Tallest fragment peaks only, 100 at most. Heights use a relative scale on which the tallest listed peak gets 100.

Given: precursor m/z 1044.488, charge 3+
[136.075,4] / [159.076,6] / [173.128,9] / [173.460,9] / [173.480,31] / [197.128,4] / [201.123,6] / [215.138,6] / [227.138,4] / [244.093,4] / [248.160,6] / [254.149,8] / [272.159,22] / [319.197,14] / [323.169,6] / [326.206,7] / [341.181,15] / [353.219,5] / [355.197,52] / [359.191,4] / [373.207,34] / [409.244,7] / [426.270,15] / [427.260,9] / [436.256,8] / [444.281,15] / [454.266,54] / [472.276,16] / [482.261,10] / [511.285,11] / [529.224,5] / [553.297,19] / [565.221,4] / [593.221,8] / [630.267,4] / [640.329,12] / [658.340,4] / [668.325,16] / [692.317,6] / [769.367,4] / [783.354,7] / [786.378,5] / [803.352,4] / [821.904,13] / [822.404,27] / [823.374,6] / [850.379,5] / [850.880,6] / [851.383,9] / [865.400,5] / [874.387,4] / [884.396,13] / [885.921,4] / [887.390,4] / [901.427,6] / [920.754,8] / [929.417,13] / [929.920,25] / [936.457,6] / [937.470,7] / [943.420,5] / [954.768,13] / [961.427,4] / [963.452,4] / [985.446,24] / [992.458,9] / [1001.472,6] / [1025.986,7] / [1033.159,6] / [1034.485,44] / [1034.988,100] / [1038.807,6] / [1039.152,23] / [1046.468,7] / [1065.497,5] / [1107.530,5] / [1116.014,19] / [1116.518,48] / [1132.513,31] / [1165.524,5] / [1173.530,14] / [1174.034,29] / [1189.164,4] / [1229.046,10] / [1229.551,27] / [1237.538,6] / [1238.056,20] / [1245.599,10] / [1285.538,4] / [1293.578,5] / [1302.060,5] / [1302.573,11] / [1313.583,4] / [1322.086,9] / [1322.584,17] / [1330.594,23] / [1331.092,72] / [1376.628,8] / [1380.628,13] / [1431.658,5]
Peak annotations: 248.160 is y2; 319.197 is y3; 482.261 is y4; 553.297 is y5; 668.325 is y6; 783.354 is y7; 884.396 is y8; 985.446 is y9; 1132.513 is y10; 1245.599 is y11; 1376.628 is y12; 850.379 is y15 2+; 929.417 is y17 2+; 1034.485 is y19 2+; 1116.014 is y20 2+; 1173.530 is y21 2+; 1330.594 is y24 2+; 159.076 is b2; 272.159 is b3; 373.207 is b4; 472.276 is b5; 658.340 is b7; 901.427 is b9; 1229.046 is y22-NH3 2+; 1293.578 is y23-NH3 2+; 1322.086 is y24-NH3 2+; 254.149 is b3-H2O; 355.197 is b4-H2O; 454.266 is b5-H2O; 511.285 is b6-H2O; 640.329 is b7-H2O; 769.367 is b8-NH3; 1046.468 is b10-H2O; 1065.497 is b20-NH3 2+; 444.281 is a5; 1038.807 is parent-NH3 3+; 173.128 is internal TV-CO; 197.128 is internal LT-H2O; 201.123 is internal TV; 215.138 is internal LT; 244.093 is internal QD; 136.075 is imm Y; 850.880 is y15 2+ 13C; 851.383 is y15 2+ 13C2; 929.920 is y17 2+ 13C; 1034.988 is y19 2+ 13C; 1116.518 is y20 2+ 13C; 1174.034 is y21 2+ 13C; 1229.551 is y22-NH3 2+ 13C; 1322.584 is y24-NH3 2+ 13C; 1331.092 is y24 2+ 13C
Suggested sequence: TGLTVGEQDYPISAGHEMIFTTDDAYATK (confidence 99%)
Mods: none | Backbone bonds with an ion: 21 of 28 | Protein: Pyruvate kinase (pyk1, B6K173) | Location: 99-127 | Protein's organism: Schizosaccharomyces japonicus | Precursor neutral mass: 3130.442 Da

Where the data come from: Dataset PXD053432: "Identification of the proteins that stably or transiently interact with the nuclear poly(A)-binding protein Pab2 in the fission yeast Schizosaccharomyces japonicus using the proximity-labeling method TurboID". Source species: Schizosaccharomyces japonicus. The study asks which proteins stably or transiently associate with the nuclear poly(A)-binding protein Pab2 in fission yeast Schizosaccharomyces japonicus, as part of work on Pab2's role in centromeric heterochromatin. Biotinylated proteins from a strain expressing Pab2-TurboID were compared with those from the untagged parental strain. Sample details: material: vegetative cells; genotype: Pab2-TurboID fusion; treatment: bait: Pab2-TurboID proximity labeling; extract: streptavidin enrichment of biotinylated proteins. The protease here was trypsin. The fragmentation method was HCD, and the measurements were made on Orbitrap Fusion.